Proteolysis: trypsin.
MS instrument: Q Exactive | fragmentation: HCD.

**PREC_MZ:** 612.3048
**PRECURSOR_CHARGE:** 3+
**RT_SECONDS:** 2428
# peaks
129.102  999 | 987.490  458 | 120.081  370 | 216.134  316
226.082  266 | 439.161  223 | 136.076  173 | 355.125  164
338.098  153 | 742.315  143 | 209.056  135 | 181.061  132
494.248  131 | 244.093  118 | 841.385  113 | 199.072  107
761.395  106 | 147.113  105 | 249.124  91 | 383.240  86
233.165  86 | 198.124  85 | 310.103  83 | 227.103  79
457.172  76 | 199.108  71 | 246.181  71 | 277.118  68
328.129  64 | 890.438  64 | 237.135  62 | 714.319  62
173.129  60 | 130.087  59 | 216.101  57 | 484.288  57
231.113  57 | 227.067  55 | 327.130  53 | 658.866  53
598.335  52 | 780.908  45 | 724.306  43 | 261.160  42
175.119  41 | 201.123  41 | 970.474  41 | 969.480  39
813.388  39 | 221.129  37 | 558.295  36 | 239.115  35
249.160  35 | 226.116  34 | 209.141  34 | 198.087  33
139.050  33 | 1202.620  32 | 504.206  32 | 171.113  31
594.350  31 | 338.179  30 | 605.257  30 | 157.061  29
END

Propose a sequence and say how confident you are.
ENEFLSKPEYNTHVK (prob. 99%)

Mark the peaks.
- y1 +K, 147.113
- y2 +V, 246.181
- y3 +H, 383.240
- y4 +T, 484.288
- y5 +N, 598.335
- y6 +Y, 761.395
- y7 +E, 890.438
- y8 +P, 987.490
- y8++, 494.248
- y9++ +K, 558.295
- y10 +S, 1202.620
- b2 +EN, 244.093
- y1-H2O, 129.102
- y1-NH3, 130.087
- y8-H2O, 969.480
- b2-H2O, 226.082
- b2-NH3, 227.067
- b3-H2O, 355.125
- a2, 216.101
- int. PEYN, 504.206
- int. PEYNT, 605.257
- int. PEYNTH, 742.315
- F immonium, 120.081
- Y immonium, 136.076

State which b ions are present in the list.
b2.